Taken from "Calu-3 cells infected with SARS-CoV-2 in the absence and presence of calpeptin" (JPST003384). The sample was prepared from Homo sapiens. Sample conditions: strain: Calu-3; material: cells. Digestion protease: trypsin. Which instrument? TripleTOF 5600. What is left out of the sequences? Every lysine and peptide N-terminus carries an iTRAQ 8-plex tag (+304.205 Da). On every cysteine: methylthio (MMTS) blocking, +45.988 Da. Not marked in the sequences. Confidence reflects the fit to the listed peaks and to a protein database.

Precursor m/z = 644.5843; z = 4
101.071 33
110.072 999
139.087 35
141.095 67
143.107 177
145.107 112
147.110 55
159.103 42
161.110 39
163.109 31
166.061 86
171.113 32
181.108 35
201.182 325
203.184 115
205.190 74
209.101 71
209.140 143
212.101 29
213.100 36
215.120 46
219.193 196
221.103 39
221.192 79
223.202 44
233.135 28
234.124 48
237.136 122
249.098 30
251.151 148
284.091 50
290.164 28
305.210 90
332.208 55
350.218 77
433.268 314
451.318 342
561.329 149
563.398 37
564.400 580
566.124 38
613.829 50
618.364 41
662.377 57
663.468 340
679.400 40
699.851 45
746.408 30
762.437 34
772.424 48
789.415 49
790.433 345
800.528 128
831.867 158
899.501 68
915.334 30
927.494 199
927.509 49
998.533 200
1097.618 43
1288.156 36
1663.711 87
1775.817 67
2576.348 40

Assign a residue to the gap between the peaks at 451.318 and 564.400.
The gap comes to 113.082. The residue that fits is leucine or isoleucine (L/I), residue mass 113.084.

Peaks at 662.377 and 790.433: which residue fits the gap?
The residue matching the gap of 128.056 is glutamine (Q), residue mass 128.059.

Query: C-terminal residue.
K = lysine.

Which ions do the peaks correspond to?
101.071  Imm-Q
110.072  Imm-H
171.113  int. AV
181.108  int. HA-CO
209.101  int. HA
209.140  int. HV-CO
237.136  int. HV
251.151  int. IH
305.210  y5^3+
350.218  int. IHV
433.268  b1
451.318  y1
561.329  b2
564.400  y2
613.829  b8^2+
662.377  b3
663.468  y3
699.851  b10^2+
762.437  a4
772.424  b4-H2O
789.415  y11^2+
790.433  b4
800.528  y4
831.867  b12^2+
899.501  a5
927.494  b5
998.533  b6
1097.618  b7
1288.156  precursor^2+
1775.817  b13

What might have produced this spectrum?
QQTQHAVEGDCDIHVLK
ID confidence: 99%

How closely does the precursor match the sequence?
The deviation from the calculated m/z of 644.5859 is -2.4 ppm.